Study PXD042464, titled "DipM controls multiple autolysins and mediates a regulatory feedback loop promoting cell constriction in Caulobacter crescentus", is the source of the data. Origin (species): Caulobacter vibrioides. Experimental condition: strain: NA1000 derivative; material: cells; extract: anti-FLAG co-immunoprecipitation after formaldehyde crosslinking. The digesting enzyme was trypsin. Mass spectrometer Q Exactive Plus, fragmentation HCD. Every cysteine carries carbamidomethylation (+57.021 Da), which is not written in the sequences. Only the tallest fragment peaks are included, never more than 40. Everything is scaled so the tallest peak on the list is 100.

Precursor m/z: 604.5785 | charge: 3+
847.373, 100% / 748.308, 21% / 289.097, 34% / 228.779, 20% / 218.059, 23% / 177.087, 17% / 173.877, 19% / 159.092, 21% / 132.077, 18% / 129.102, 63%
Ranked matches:
  CGADWSKCPCREGASA (0.90)
Mods: only the fixed ones; Molecular formula: C71H110N24O26S3; Precursor mass error: -2.7 ppm; Bond coverage: 4 of 15; Neutral mass: 1810.714 Da
Interpreted peaks: 159.092: imm W, 177.087: y2, 218.059: b2, 289.097: b3, 847.373: y8